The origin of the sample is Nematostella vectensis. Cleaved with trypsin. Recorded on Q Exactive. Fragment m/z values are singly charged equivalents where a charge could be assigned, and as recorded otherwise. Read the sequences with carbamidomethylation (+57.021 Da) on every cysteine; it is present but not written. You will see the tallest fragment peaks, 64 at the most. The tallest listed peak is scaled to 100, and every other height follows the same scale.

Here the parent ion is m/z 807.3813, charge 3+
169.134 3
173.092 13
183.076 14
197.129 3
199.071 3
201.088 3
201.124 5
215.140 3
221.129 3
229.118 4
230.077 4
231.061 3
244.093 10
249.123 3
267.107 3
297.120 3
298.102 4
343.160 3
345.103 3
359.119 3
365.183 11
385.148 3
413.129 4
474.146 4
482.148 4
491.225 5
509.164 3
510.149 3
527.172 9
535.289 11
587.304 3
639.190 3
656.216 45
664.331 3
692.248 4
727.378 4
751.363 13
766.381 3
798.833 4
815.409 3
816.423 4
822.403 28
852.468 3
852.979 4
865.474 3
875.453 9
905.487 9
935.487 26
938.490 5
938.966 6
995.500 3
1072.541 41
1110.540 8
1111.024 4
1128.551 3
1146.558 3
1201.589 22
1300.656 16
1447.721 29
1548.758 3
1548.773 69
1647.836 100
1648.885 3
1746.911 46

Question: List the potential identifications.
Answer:
* EADDNEVVTFVEHLASEGLSMK (99%)

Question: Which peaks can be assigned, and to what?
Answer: 173.092: a2, 183.076: b2-H2O, 201.088: b2, 201.124: internal VT, 221.129: internal TF-CO, 229.118: internal EV, 230.077: internal DN, 231.061: internal DD, 244.093: internal NE, 249.123: internal TF, 267.107: internal EH, 298.102: b3-H2O, 343.160: internal NEV, 345.103: internal DDN, 359.119: internal DNE, 365.183: y3, 413.129: b4-H2O, 474.146: internal DDNE, 527.172: b5-H2O, 535.289: y5, 656.216: b6-H2O, 664.331: y6, 751.363: y7, 766.381: y14-NH3^2+, 815.409: y15-H2O^2+, 822.403: y8, 935.487: y9, 938.490: y17^2+, 995.500: y18^2+, 1072.541: y10, 1110.540: y20^2+, 1201.589: y11, 1300.656: y12, 1447.721: y13, 1548.773: y14, 1647.836: y15, 1746.911: y16

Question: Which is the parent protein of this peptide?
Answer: Cytochrome P450 (NEMVEDRAFT_v1g202906, A7RVW5), residues 305 to 326.